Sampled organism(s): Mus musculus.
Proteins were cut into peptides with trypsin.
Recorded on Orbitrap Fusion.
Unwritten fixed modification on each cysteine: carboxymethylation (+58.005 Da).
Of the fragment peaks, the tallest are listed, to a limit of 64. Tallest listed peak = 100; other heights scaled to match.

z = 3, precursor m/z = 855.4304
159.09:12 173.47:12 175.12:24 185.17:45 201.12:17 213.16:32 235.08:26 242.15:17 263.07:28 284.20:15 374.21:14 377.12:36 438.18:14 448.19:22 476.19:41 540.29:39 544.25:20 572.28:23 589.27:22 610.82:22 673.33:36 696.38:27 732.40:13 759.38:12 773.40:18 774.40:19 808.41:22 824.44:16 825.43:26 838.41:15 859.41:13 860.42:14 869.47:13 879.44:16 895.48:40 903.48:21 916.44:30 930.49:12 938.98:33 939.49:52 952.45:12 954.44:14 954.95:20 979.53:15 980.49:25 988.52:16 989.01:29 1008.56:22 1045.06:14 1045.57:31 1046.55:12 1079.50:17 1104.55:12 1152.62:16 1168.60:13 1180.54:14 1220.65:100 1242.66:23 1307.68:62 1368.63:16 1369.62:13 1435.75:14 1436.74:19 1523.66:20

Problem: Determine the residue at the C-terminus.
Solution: Arginine, R.

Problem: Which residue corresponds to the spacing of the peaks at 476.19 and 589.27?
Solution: The gap equals 113.08 and corresponds to leucine or isoleucine (L/I), which has a residue mass of 113.08.

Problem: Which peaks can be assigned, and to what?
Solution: 175.12 is y1 +R, 540.29 is y4 +HLD, 696.38 is y6 +GV, 824.44 is y7 +Q, 895.48 is y8 +A, 1008.56 is y9 +I, 1220.65 is y11 +PD, 610.82 is y11²⁺, 1307.68 is y12 +S, 1435.75 is y13 +Q, 903.48 is y16²⁺ +LEQ, 938.98 is y17²⁺ +A, 988.52 is y18²⁺ +V, 1045.06 is y19²⁺ +L, 263.07 is b2 +TC, 377.12 is b3 +N, 476.19 is b4 +V, 589.27 is b5 +L, 759.38 is b7 +VA, 773.40 is y14-H2O²⁺, 838.41 is y15-NH3²⁺, 930.49 is y17-NH3²⁺, 979.53 is y18-H2O²⁺, 235.08 is a2, 448.19 is a4, 185.17 is internal VL-CO, 213.16 is internal VL, 284.20 is internal LVA, 939.49 is y17²⁺+i, 1045.57 is y19²⁺+i, 1436.74 is y13+i

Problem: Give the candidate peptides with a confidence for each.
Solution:
  TCNVLVALEQQSPDIAQGVHLDR (99%)